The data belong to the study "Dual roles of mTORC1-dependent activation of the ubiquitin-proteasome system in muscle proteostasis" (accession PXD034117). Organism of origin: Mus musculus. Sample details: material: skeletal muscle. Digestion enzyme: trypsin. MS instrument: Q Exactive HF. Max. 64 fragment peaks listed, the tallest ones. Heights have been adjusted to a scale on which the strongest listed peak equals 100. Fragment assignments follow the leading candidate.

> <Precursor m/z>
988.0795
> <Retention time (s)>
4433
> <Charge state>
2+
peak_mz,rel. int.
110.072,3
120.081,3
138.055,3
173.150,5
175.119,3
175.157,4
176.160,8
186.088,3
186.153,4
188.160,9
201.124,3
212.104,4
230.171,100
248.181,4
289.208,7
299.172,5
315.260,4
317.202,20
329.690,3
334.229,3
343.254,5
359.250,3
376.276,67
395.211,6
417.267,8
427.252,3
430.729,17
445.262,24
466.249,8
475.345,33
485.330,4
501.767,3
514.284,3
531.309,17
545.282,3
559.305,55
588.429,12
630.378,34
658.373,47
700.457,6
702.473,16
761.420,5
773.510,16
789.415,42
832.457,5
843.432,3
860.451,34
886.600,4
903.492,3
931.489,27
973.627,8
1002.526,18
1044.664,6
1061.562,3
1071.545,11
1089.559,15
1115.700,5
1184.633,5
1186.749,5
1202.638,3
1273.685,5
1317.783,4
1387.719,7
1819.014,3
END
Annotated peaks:
ion	m/z
y_1	376.276
y_2	475.345
y_3	588.429
y_4	702.473
y_5	773.510
y_6	886.600
y_7	973.627
y_8	1044.664
y_9	1115.700
y_10	1186.749
y_11	1317.783
b_1	317.202
b_2	445.262
b_3	559.305
b_4	658.373
b_5	789.415
b_6	860.451
b_7	931.489
b_8	1002.526
b_9	1089.559
b_10	1202.638
b_11	1273.685
b_12	1387.719
y_1-NH3	359.250
b_2-H2O	427.252
b_6-NH3	843.432
b_9-H2O	1071.545
b_10-H2O	1184.633
a_1	289.208
a_2	417.267
a_3	531.309
a_4	630.378
a_5	761.420
a_6	832.457
a_7	903.492
a_9	1061.562
internal AN	186.088
internal SI	201.124
internal IAN	299.172
whole tag	230.171
Proposed peptides:
- (+229.16)-SQNVMAAASIANIVK(+229.16) 0.99
Modified residues: a TMT 6/10/11-plex tag on the N-terminus and a TMT 6/10/11-plex tag on K15 | Elemental formula: C80[13C]8H153N21[15N]2O25S | Precursor error: +5.4 ppm | Protein match: T-complex protein 1 subunit alpha (Tcp1, P11983) | Protein positions: 19-33 | Observed mass: 1974.144 Da